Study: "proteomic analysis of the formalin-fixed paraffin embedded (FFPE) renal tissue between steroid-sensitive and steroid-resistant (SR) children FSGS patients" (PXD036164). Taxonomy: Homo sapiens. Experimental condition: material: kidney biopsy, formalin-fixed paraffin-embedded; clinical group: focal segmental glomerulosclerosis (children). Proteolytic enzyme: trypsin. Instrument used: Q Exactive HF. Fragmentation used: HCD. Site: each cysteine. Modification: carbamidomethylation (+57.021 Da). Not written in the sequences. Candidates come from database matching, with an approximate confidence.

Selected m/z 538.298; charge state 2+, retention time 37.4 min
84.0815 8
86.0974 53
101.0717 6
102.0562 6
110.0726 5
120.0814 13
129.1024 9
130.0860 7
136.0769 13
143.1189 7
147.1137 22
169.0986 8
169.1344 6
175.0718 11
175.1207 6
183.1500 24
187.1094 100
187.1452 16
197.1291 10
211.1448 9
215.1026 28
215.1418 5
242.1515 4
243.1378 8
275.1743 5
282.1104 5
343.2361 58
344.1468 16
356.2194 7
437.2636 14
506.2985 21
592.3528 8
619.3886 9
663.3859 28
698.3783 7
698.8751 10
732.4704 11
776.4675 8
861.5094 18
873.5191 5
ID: DSPIAGFLQK - very high, 99%
Elemental formula: C49H78N12O15 | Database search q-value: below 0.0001 | Protein match: Methylmalonyl-CoA epimerase, mitochondrial (MCEE, Q96PE7) | Protein's organism: Homo sapiens | Measured neutral mass: 1074.581 Da
Ion assignments:
- 86.0974: Imm-L/I
- 663.3859: y_6+
- 147.1137: y_1+
- 437.2636: y_8++
- 120.0814: Imm-F
- 175.0718: a_2+
- 129.1024: y_1-H2O+
- 776.4675: y_7+
- 592.3528: y_5+
- 84.0815: Imm-K-NH3
- 130.0860: y_1-NH3+
- 101.0717: Imm-Q
- 275.1743: y_2+
- 282.1104: b_3-H2O+
- 873.5191: y_8+
- 242.1515: int IAG
Further peaks fit a co-eluting peptide: DVELLYPVK (2+, m/z 538.31): b_2+ 215.1026, y_3+ 343.2361, b_3+ 344.1468, y_4+ 506.2985, y_5+ 619.3886, y_6+ 732.4704, y_7+ 861.5094